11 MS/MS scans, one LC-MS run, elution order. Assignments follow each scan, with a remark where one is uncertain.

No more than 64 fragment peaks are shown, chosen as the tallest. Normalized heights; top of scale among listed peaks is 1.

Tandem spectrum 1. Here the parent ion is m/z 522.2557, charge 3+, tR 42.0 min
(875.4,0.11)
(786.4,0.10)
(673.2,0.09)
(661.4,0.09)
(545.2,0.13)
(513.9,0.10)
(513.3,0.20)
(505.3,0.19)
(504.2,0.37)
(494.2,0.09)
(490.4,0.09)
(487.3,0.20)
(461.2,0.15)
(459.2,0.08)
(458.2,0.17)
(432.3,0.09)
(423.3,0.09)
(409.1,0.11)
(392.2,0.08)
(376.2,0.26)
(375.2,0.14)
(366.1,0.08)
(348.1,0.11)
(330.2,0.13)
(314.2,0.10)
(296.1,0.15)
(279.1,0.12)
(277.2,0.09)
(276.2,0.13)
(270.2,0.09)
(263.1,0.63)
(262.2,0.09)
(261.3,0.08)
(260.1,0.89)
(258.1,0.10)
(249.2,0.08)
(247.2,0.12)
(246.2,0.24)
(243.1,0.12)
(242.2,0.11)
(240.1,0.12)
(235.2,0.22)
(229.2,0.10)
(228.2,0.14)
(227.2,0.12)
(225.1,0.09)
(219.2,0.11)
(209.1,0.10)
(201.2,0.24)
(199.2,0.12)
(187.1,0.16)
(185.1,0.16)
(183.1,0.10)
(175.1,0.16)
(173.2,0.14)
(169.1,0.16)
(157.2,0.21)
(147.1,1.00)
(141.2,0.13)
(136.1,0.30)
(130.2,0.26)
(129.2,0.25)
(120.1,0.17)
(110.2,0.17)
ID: VYSHIAPYM[Oxidation]GGPEK
Estimated probability: 0.85
Alternative assignments: none in contention
Calculated mass: 1563.7392 Da; Cleavages seen: 3 of 13; Observed mass: 1563.745 Da
Annotated peaks: 147.1 (y1) | 276.2 (y2) | 263.1 (b2) | 258.1 (y2-H2O) | 487.3 (y5 or b4) | 110.2 (Imm-H) | 136.1 (Imm-Y)

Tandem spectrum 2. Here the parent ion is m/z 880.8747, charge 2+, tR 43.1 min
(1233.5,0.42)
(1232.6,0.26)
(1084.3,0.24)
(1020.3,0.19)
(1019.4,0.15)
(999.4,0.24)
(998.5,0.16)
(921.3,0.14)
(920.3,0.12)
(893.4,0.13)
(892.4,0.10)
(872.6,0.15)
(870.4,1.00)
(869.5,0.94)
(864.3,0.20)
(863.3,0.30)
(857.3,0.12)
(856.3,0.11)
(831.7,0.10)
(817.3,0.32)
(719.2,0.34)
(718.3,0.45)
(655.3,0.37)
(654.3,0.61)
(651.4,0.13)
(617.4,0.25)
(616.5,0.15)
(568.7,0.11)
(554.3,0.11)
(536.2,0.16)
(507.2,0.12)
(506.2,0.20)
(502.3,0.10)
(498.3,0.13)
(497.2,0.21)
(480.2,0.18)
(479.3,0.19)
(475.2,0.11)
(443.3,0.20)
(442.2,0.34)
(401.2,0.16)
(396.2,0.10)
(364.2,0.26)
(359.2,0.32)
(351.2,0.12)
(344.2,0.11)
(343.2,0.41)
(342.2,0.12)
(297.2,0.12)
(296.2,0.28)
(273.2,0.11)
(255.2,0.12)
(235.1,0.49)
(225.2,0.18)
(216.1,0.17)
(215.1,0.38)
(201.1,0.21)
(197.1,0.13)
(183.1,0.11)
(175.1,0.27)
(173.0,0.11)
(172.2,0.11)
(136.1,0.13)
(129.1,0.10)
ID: ELGNTYYSDPDM[Oxidation]PSR
Estimated probability: 0.90
Alternative assignments: none in contention
Calculated mass: 1759.7359 Da; Cleavages seen: 5 of 14; Observed mass: 1759.735 Da
Annotated peaks: 175.1 (y1) | 359.2 (y3) | 506.2 (y4) | 718.3 (y6) | 920.3 (y8) | 342.2 (y3-NH3) | 225.2 (b2-H2O) | 396.2 (b4-H2O) | 497.2 (b5-H2O) | 215.1 (a2) | 136.1 (Imm-Y)

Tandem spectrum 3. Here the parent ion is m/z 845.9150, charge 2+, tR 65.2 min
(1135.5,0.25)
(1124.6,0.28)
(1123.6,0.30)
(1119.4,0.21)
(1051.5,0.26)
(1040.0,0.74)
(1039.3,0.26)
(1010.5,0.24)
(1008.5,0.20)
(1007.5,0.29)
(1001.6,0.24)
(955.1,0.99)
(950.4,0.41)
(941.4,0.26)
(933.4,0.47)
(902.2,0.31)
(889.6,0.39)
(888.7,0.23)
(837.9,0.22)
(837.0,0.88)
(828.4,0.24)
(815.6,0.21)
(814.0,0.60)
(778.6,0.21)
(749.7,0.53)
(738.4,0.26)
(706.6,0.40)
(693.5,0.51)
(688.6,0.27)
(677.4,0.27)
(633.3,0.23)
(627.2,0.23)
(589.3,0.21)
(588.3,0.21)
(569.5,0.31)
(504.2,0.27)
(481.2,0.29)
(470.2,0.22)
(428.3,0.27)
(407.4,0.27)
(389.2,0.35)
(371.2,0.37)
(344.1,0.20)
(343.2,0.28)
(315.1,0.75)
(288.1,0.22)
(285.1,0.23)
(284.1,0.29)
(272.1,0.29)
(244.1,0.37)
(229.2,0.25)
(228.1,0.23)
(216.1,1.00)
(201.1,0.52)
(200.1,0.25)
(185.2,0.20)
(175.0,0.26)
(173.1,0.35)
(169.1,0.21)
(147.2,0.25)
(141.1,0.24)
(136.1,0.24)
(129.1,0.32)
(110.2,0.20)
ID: SQVIM[Oxidation]DVENHLYAR
Estimated probability: 0.60
Alternative assignments: SQVIM[Oxidation]DVENHIYAR, 0.30
Observed mass: 1689.815 Da
Annotated peaks for the leading candidate: 175.0 (y1) | 902.2 (y7) | 1001.6 (y8) | 738.4 (y12^2) | 216.1 (b2) | 315.1 (b3) | 428.3 (b4) | 228.1 (y2-H2O) | 229.2 (y2-NH3) | 504.2 (y4-H2O) | 837.0 (p-H2O^2) | 110.2 (Imm-H) | 136.1 (Imm-Y)

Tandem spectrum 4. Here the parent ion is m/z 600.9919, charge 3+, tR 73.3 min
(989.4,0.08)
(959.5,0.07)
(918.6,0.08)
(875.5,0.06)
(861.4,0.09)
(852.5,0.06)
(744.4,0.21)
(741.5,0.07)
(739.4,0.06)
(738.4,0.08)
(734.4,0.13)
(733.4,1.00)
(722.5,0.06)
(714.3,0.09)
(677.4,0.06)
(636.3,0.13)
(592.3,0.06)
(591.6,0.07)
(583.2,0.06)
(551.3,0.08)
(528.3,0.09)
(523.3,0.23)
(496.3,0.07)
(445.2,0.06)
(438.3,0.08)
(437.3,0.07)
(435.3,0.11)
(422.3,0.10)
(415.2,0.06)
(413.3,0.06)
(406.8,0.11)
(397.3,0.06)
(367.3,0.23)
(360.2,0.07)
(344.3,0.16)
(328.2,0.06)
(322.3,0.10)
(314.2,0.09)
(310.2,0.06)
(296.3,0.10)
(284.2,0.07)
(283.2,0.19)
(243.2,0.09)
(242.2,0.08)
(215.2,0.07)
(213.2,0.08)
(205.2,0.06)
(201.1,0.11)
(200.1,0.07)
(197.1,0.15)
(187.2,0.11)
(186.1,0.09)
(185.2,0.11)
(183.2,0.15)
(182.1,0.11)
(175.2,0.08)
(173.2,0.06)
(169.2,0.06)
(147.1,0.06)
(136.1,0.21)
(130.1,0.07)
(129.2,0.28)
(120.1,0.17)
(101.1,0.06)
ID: LSIVDVNAGAQPLYNAR
Estimated probability: 0.99
Alternative assignments: none in contention
Calculated mass: 1799.9530 Da; Cleavages seen: 13 of 16; Observed mass: 1799.954 Da
Annotated peaks: 175.2 (y1) | 360.2 (y3) | 523.3 (y4) | 636.3 (y5) | 733.4 (y6) | 367.3 (y6^2) | 861.4 (y7) | 989.4 (y9) | 744.4 (y14^2) | 201.1 (b2) | 314.2 (b3) | 413.3 (b4) | 528.3 (b5) | 741.5 (b7) | 406.8 (b8^2) | 435.3 (b9^2) | 583.2 (b12^2) | 183.2 (b2-H2O) | 296.3 (b3-H2O) | 852.5 (b9-NH3) | 173.2 (a2) | 136.1 (Imm-Y) | 734.4 (y6 iso1)

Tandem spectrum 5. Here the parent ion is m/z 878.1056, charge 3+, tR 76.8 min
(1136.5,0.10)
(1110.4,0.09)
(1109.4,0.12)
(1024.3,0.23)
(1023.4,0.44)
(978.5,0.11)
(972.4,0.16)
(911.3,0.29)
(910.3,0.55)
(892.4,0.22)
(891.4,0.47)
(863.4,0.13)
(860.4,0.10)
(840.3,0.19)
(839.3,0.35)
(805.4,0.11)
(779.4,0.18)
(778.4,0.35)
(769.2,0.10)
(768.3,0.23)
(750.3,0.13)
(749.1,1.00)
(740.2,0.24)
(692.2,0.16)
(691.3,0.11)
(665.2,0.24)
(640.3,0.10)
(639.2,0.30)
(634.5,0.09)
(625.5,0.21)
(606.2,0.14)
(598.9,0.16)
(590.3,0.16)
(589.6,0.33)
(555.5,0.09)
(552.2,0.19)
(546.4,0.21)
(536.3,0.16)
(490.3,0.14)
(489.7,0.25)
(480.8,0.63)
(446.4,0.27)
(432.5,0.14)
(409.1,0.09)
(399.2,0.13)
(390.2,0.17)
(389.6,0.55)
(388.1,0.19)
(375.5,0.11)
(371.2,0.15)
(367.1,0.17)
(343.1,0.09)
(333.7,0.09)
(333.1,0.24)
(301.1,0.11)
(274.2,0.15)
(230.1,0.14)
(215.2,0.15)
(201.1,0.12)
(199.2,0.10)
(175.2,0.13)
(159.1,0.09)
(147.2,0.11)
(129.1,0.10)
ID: RLEHELISMSANDILAAESGQGYK
Estimated probability: 0.99
Alternative assignments: none in contention
Calculated mass: 2631.2963 Da; Cleavages seen: 18 of 23; Observed mass: 2631.295 Da
Annotated peaks: 147.2 (y1) | 367.1 (y3) | 552.2 (y5) | 639.2 (y6) | 768.3 (y7) | 839.3 (y8) | 910.3 (y9) | 1023.4 (y10) | 1136.5 (y11) | 399.2 (b3) | 536.3 (b4) | 665.2 (b5) | 333.1 (b5^2) | 778.4 (b6) | 389.6 (b6^2) | 891.4 (b7) | 446.4 (b7^2) | 978.5 (b8) | 489.7 (b8^2) | 1109.4 (b9) | 555.5 (b9^2) | 634.5 (b11^2) | 691.3 (b12^2) | 749.1 (b13^2) | 805.4 (b14^2) | 371.2 (a3) | 863.4 (a7) | 129.1 (a1 or y1-H2O) | 598.9 (b10^2 or b16^3) | 640.3 (y6 iso1) | 769.2 (y7 iso1) | 779.4 (b6 iso1) | 840.3 (y8 iso1) | 892.4 (b7 iso1) | 911.3 (y9 iso1) | 1024.3 (y10 iso1) | 1110.4 (b9 iso1)

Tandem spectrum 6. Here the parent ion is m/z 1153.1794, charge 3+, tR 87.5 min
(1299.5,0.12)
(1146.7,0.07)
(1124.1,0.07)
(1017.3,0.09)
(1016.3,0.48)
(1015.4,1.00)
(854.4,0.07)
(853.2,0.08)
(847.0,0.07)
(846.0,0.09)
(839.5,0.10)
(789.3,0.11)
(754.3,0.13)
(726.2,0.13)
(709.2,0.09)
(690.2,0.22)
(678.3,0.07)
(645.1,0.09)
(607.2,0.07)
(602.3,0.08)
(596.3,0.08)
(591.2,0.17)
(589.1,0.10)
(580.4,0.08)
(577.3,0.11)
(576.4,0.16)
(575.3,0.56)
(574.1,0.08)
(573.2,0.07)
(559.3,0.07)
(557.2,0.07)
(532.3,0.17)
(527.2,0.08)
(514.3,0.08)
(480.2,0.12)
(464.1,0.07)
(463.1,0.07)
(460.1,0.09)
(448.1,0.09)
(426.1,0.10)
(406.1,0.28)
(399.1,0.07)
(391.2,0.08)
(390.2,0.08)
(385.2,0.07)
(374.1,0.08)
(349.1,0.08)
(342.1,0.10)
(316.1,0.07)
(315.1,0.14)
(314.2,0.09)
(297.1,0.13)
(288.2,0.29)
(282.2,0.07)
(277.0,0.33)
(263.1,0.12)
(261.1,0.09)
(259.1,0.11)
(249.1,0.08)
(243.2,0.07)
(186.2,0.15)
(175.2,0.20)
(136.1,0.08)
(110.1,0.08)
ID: M[Oxidation]EEGQYVVVDNDENEFMLFHPEVDASEIR
Estimated probability: 0.99
Alternative assignments: none in contention
Calculated mass: 3456.5126 Da; Cleavages seen: 14 of 28; Observed mass: 3456.516 Da
Annotated peaks: 175.2 (y1) | 575.3 (y5) | 690.2 (y6) | 789.3 (y7) | 1015.4 (y9) | 1299.5 (y11) | 846.0 (y14^2) | 1146.7 (y19^2) | 277.0 (b2) | 406.1 (b3) | 463.1 (b4) | 591.2 (b5) | 754.3 (b6) | 853.2 (b7) | 557.2 (y5-H2O) | 259.1 (b2-H2O) | 573.2 (b5-H2O) | 574.1 (b5-NH3) | 249.1 (a2) | 726.2 (a6) | 288.2 (y2 or y5^2) | 110.1 (Imm-H) | 136.1 (Imm-Y) | 576.4 (y5 iso1) | 1016.3 (y9 iso1)

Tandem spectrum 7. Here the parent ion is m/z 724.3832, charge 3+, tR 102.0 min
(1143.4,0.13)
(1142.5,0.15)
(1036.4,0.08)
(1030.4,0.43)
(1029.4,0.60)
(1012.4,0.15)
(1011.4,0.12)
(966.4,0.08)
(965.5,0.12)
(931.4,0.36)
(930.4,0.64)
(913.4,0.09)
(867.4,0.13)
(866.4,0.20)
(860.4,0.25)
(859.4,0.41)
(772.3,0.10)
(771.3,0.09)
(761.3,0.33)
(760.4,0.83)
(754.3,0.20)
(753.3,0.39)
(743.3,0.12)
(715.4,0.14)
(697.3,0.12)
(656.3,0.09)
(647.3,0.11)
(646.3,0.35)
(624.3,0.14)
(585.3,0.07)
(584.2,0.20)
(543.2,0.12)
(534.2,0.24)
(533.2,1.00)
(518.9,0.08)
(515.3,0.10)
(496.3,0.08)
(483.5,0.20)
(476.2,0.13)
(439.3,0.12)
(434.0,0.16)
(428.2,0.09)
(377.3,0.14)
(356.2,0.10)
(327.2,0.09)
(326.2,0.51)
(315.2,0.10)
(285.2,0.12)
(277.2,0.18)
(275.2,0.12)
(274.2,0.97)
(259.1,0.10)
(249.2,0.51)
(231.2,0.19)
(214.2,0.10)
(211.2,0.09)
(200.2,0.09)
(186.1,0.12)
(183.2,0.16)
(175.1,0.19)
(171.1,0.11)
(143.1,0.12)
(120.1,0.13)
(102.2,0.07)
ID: EFPIDLGQEIVAVNLGSDVR
Estimated probability: 0.99
Alternative assignments: none in contention
Calculated mass: 2170.1270 Da; Cleavages seen: 12 of 19; Observed mass: 2170.128 Da
Annotated peaks: 175.1 (y1) | 274.2 (y2) | 476.2 (y4) | 533.2 (y5) | 646.3 (y6) | 760.4 (y7) | 859.4 (y8) | 930.4 (y9) | 277.2 (b2) | 715.4 (b6) | 772.3 (b7) | 1029.4 (b9) | 743.3 (y7-NH3) | 913.4 (y9-NH3) | 259.1 (b2-H2O) | 584.2 (b5-H2O) | 102.2 (a1) | 249.2 (a2) | 515.3 (y10^2 or b9^2) | 697.3 (b6-H2O or b13-H2O^2) | 1142.5 (b10 or y11) | 120.1 (Imm-F) | 534.2 (y5 iso1) | 585.3 (b5-H2O iso1) | 647.3 (y6 iso1) | 761.3 (y7 iso1) | 860.4 (y8 iso1) | 931.4 (y9 iso1) | 1030.4 (b9 iso1)

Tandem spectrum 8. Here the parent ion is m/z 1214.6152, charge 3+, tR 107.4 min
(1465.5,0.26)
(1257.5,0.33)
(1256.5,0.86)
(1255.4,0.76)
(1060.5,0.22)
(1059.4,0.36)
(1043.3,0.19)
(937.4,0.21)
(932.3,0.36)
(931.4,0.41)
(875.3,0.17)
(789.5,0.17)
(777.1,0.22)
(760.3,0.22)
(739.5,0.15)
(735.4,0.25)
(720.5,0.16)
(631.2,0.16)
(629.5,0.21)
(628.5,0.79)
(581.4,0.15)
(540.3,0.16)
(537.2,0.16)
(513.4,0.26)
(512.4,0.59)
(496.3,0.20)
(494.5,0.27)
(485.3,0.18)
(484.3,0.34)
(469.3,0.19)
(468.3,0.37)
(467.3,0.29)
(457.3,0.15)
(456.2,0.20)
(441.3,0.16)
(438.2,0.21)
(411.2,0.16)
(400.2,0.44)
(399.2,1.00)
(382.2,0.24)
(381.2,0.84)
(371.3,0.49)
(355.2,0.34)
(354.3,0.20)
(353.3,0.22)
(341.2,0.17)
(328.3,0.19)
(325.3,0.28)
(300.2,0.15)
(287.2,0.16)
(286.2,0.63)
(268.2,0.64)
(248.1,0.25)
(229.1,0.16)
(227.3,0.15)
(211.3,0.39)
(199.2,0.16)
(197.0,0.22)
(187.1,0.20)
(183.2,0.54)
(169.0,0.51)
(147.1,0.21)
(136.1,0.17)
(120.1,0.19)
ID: IATLLPAWTVGGSSYGNNNFLPIPVQGNYEGYTK
Estimated probability: 0.90
Alternative assignments: none in contention
Calculated mass: 3640.8202 Da; Cleavages seen: 12 of 33; Observed mass: 3640.824 Da
Annotated peaks: 147.1 (y1) | 248.1 (y2) | 411.2 (y3) | 468.3 (y4) | 760.3 (y6) | 931.4 (y8) | 1059.4 (y9) | 1255.4 (y11) | 628.5 (y11^2) | 1465.5 (y13) | 286.2 (b3) | 399.2 (b4) | 512.4 (b5) | 268.2 (b3-H2O) | 494.5 (b5-H2O) | 581.4 (a6) | 484.3 (b9^2 or a5) | 120.1 (Imm-F) | 136.1 (Imm-Y) | 513.4 (b5 iso1) | 1060.5 (y9 iso1)

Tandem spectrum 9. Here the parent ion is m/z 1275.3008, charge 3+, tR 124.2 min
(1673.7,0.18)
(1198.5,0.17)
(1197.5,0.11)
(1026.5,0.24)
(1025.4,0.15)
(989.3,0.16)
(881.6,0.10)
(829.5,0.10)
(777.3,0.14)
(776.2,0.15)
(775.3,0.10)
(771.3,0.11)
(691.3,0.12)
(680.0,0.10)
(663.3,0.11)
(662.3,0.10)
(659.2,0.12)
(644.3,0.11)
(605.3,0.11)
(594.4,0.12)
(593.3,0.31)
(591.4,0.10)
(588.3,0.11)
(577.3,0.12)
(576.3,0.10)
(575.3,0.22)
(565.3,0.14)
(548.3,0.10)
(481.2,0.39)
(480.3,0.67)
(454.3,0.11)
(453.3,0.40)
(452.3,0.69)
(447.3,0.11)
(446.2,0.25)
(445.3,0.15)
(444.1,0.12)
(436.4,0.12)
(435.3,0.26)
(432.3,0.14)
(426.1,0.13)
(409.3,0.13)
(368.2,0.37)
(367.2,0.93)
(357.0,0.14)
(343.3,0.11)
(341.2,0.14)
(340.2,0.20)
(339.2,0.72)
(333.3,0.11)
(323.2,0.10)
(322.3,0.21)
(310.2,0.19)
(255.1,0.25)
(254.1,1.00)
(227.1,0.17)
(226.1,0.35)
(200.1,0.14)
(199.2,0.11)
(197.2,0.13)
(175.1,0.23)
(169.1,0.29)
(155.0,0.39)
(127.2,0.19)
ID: GPVLILNDTFGALSC[Carbamidomethyl]ALAEHSPYSIGDSYLSELGTR
Estimated probability: 0.90
Alternative assignments: none in contention
Calculated mass: 3822.8775 Da; Cleavages seen: 15 of 35; Observed mass: 3822.881 Da
Annotated peaks: 175.1 (y1) | 333.3 (y3) | 446.2 (y4) | 575.3 (y5) | 662.3 (y6) | 775.3 (y7) | 1025.4 (y9) | 1197.5 (y11) | 829.5 (y15^2) | 155.0 (b2) | 254.1 (b3) | 367.2 (b4) | 480.3 (b5) | 593.3 (b6) | 1198.5 (b12) | 644.3 (y6-H2O) | 226.1 (a3) | 339.2 (a4) | 452.3 (a5) | 565.3 (a6) | 576.3 (y5 iso1) | 594.4 (b6 iso1)

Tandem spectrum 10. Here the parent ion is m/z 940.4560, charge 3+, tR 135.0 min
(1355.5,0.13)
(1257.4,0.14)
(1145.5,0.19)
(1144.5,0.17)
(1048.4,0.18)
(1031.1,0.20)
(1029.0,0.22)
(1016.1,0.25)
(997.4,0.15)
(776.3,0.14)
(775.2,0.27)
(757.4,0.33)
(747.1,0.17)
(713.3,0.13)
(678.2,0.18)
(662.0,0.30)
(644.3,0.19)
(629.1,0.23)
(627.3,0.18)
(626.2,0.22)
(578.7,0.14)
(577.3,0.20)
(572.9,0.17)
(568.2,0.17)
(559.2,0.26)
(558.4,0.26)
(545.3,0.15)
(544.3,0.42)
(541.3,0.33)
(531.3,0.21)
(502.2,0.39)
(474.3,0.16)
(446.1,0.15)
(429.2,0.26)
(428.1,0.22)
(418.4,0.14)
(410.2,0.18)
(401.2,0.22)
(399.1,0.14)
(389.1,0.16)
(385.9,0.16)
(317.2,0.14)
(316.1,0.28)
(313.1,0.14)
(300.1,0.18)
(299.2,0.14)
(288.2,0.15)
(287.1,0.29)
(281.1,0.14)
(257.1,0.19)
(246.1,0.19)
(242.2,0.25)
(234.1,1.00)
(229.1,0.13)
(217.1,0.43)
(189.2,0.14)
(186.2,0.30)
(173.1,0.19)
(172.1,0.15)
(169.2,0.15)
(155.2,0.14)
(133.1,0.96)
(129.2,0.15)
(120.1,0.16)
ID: SEGPGSFIPAFLDALYHLDVEAANATN
Estimated probability: 0.90
Alternative assignments: none in contention
Calculated mass: 2818.3450 Da; Cleavages seen: 7 of 26; Observed mass: 2818.346 Da
Annotated peaks: 133.1 (y1) | 234.1 (y2) | 217.1 (b2) | 186.2 (b4^2) | 428.1 (b5) | 775.2 (b8) | 1016.1 (b19^2) | 287.1 (y3-H2O) | 401.2 (y4-H2O) | 544.3 (y6-NH3) | 410.2 (b5-H2O) | 644.3 (b7-H2O) | 757.4 (b8-H2O) | 189.2 (a2) | 246.1 (a3) | 120.1 (Imm-F) | 545.3 (y6-NH3 iso1) | 776.3 (b8 iso1)

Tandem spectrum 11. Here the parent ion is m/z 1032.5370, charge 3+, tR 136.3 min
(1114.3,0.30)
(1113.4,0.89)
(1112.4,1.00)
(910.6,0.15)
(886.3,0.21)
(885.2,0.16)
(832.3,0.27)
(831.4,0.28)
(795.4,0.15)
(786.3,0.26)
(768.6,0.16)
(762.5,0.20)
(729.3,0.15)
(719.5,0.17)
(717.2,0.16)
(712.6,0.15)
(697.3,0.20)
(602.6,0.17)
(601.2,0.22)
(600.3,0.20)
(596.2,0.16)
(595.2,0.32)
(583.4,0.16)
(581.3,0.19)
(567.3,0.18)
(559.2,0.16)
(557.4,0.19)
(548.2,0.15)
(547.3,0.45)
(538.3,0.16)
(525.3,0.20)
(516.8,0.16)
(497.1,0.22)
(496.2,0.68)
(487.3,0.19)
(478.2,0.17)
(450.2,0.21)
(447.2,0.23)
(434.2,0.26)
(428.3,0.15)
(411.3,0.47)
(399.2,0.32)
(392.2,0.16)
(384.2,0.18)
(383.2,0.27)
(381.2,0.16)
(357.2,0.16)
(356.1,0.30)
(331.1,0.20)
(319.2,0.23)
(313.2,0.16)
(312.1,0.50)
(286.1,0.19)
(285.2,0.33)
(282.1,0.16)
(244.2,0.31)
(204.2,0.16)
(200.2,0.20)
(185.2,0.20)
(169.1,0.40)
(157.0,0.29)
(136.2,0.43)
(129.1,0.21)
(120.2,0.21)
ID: GVQAMLDAVIDYLPSPVDVPAINGILDDGK
Estimated probability: 0.99
Alternative assignments: none in contention
Calculated mass: 3094.5897 Da; Cleavages seen: 14 of 29; Observed mass: 3094.589 Da
Annotated peaks: 204.2 (y2) | 319.2 (y3) | 434.2 (y4) | 547.3 (y5) | 717.2 (y7) | 831.4 (y8) | 1112.4 (y11) | 910.6 (y18^2) | 157.0 (b2) | 285.2 (b3) | 356.1 (b4) | 487.3 (b5) | 244.2 (b5^2) | 600.3 (b6) | 786.3 (b8) | 129.1 (a2 or y1-H2O) | 136.2 (Imm-Y) | 548.2 (y5 iso1) | 1113.4 (y11 iso1)

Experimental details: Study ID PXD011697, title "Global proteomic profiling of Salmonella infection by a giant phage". Origin (species): Salmonella phage SPN3US. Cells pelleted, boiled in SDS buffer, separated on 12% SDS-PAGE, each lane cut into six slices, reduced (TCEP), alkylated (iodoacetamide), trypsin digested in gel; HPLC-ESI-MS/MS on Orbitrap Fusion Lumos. The sample: material: cells; medium: M9CA medium with glucose. enzyme=trypsin. The mass spectrometer was Orbitrap Fusion Lumos. Low-resolution MS/MS; allow 0.5 m/z on fragment masses.